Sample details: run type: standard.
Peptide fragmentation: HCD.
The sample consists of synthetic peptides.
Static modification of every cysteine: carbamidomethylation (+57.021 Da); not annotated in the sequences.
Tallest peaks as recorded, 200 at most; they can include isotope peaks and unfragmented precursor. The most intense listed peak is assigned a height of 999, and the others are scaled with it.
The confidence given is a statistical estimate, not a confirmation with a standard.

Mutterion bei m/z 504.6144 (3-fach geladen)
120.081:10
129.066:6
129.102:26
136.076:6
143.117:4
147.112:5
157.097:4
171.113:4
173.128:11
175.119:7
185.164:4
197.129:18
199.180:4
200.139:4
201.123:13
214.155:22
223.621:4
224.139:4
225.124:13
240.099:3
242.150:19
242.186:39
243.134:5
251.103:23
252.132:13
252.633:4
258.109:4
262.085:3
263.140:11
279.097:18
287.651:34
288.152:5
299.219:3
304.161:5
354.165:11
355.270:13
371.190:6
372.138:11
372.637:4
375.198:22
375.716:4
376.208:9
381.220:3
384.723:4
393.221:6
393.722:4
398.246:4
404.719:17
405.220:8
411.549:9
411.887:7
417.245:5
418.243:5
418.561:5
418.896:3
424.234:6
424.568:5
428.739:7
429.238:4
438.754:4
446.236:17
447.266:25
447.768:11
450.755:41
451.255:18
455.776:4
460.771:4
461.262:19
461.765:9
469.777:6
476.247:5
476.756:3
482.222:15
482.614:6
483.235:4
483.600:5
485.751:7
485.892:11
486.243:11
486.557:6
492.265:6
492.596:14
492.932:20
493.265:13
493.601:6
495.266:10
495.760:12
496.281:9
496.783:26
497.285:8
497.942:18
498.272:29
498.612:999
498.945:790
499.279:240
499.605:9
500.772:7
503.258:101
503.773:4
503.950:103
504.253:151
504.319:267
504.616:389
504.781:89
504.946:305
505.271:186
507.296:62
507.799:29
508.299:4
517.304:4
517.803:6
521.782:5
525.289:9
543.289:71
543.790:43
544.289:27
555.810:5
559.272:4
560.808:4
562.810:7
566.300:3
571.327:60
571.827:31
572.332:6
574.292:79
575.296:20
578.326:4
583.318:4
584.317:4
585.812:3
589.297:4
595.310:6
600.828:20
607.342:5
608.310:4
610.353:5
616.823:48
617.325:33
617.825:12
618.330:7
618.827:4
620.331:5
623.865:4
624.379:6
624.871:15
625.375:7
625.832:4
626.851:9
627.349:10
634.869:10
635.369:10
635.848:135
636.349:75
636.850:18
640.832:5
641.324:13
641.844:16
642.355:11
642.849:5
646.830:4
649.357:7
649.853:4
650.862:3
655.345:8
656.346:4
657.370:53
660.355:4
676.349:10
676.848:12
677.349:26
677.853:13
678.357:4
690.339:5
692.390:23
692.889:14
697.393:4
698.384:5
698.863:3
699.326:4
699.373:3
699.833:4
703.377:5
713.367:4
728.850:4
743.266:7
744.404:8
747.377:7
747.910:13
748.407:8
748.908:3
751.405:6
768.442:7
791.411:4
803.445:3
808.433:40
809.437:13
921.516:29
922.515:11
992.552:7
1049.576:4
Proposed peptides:
  QLEQLRGLAGAAER | 99%
Monoisotopic mass: 1510.8216 Da | Bonds covered: 12 of 13 | Measured neutral mass: 1510.821 Da | Residues whose order the peaks leave open: G7-L8
Ion assignments:
129.066 → int(AG)
143.117 → int(GL-CO)
171.113 → int(GL)
175.119 → y1
214.155 → a2
223.621 → y4++
224.139 → b2-H2O
225.124 → b2-NH3
240.099 → int(EQ-H2O)
242.150 → b2
243.134 → int(LE)
252.132 → y5++
252.633 → y5++ M+1
258.109 → int(EQ)
287.651 → y6++
288.152 → y6++ M+1
304.161 → y2
354.165 → b3-NH3
371.190 → b3
375.198 → y3
375.716 → b6-H2O++
376.208 → b6-NH3++
381.220 → y11+++
384.723 → b6++
404.719 → b7-NH3++
405.220 → b7-NH3++ M+1
424.234 → y12+++
424.568 → y12+++ M+1
446.236 → y4
450.755 → y9++
451.255 → y9++ M+1
460.771 → b8-H2O++
461.262 → b8-NH3++
461.765 → b8-NH3++ M+1
469.777 → b8++
482.222 → b4-NH3
496.783 → b9-NH3++
497.285 → b9-NH3++ M+1
498.612 → precursor-H2O+++
498.945 → precursor-H2O+++ M+1
499.279 → precursor-H2O+++ M+2
504.616 → precursor+++
504.946 → precursor+++ M+1
507.296 → y10++
507.799 → y10++ M+1
508.299 → y10++ M+2
525.289 → b10-NH3++
560.808 → b11-NH3++
562.810 → y11-NH3++
571.327 → y11++
571.827 → y11++ M+1
572.332 → y11++ M+2
574.292 → y6
575.296 → y6 M+1
595.310 → b5-NH3
635.848 → y12++
636.349 → y12++ M+1
636.850 → y12++ M+2
660.355 → b13-H2O++
692.390 → y13++
692.889 → y13++ M+1
744.404 → y8
751.405 → b6-NH3
768.442 → b6
808.433 → b7-NH3
809.437 → b7-NH3 M+1
921.516 → b8-NH3
922.515 → b8-NH3 M+1
992.552 → b9-NH3
1049.576 → b10-NH3